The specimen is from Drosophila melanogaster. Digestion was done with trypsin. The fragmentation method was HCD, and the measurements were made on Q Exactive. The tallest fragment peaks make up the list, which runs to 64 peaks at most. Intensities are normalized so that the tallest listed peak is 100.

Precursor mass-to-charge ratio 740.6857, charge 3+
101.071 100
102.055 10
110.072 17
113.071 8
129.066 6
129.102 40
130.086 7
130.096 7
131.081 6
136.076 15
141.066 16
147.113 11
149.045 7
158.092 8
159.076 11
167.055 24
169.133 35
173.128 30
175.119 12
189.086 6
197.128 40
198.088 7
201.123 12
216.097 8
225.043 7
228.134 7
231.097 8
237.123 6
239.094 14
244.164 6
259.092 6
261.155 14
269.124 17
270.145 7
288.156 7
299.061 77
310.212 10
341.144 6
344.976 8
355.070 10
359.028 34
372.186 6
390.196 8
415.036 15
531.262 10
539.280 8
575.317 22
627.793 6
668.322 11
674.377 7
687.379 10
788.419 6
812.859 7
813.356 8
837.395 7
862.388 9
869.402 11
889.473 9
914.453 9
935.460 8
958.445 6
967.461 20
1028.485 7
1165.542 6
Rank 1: ASQPVINDTEM[Oxidation]ETNVGKENK
Confidence: high
Modified residues: oxidation on M11 | Formula: C90H150N26O37S | Calculated mass: 2219.0376 Da | Error: -1.0 ppm | Matched intensity: 42% | Backbone bonds with an ion: 12 of 19 | Protein match: Something that sticks like glue, isoform A (snama, Q9XZ21) | Location: 789-808 | Neutral mass: 2219.035 Da | Peptide ends: one end was not made by the enzyme | Order not fixed by the main ion series: A1-S2, P4-V5, N7-E10, M11-E12, G16-K17
Ions assigned:
- y1, 147.11
- y2, 261.16
- y2 2+, 131.08
- y3, 390.20
- y5, 575.32
- y5 2+, 288.16
- y6, 674.38
- y7, 788.42
- y8, 889.47
- y10, 1165.54
- y14 2+, 812.86
- y15 2+, 869.40
- y17 2+, 967.46
- b2, 159.08
- y1-H2O, 129.10
- y1-NH3, 130.09
- y3-H2O, 372.19
- y17-CH4SO 2+, 935.46
- y17-H2O 2+, 958.45
- b2-H2O, 141.07
- b3-H2O, 269.12
- PVI internal, 310.21
- PVIND internal, 539.28
- imm(Q), 101.07
- imm(E), 102.06
- y14 2+ 13C, 813.36